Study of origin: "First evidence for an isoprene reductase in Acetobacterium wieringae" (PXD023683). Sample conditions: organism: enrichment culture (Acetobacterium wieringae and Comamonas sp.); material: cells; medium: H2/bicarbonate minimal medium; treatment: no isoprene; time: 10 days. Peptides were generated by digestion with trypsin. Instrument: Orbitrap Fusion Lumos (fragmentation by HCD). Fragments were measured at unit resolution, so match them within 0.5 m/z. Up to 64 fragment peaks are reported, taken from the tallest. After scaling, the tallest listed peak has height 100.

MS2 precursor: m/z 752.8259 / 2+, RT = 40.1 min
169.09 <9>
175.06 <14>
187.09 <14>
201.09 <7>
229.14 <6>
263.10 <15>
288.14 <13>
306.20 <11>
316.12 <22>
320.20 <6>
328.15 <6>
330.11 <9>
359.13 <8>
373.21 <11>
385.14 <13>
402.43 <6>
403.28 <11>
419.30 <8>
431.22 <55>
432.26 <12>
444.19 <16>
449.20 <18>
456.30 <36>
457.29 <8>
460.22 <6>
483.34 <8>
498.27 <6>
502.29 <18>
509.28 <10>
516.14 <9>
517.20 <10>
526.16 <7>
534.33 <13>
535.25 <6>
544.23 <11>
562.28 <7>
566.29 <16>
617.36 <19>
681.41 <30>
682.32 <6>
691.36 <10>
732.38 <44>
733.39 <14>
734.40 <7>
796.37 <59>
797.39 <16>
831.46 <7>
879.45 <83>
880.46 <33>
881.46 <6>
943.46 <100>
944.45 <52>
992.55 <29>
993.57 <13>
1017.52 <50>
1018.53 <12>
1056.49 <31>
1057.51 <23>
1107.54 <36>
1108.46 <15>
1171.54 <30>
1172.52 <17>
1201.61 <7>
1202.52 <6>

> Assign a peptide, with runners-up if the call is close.
EGFDLFDDM[Oxidation]IMR, almost certain, 98%

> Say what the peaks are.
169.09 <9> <b2-H2O>
175.06 <14> <y1>
187.09 <14> <b2>
201.09 <7> <none>
229.14 <6> <none>
263.10 <15> <none>
288.14 <13> <y2-H2O>
306.20 <11> <y2 or a3>
316.12 <22> <b3-H2O>
320.20 <6> <none>
328.15 <6> <none>
330.11 <9> <none>
359.13 <8> <none>
373.21 <11> <none>
385.14 <13> <none>
402.43 <6> <none>
403.28 <11> <none>
419.30 <8> <y3>
431.22 <55> <b4-H2O>
432.26 <12> <b4-H2O iso1>
444.19 <16> <none>
449.20 <18> <b4>
456.30 <36> <none>
457.29 <8> <none>
460.22 <6> <none>
483.34 <8> <none>
498.27 <6> <none>
502.29 <18> <none>
509.28 <10> <none>
516.14 <9> <none>
517.20 <10> <none>
526.16 <7> <none>
534.33 <13> <a5>
535.25 <6> <none>
544.23 <11> <b5-H2O>
562.28 <7> <b5>
566.29 <16> <y4>
617.36 <19> <none>
681.41 <30> <y5>
682.32 <6> <y5 iso1>
691.36 <10> <b6-H2O>
732.38 <44> <none>
733.39 <14> <none>
734.40 <7> <none>
796.37 <59> <y6>
797.39 <16> <y6 iso1>
831.46 <7> <none>
879.45 <83> <none>
880.46 <33> <none>
881.46 <6> <none>
943.46 <100> <y7>
944.45 <52> <y7 iso1>
992.55 <29> <none>
993.57 <13> <none>
1017.52 <50> <none>
1018.53 <12> <none>
1056.49 <31> <y8>
1057.51 <23> <y8 iso1>
1107.54 <36> <none>
1108.46 <15> <none>
1171.54 <30> <y9>
1172.52 <17> <y9 iso1>
1201.61 <7> <none>
1202.52 <6> <none>

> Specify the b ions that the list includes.
b2, b4 and b5.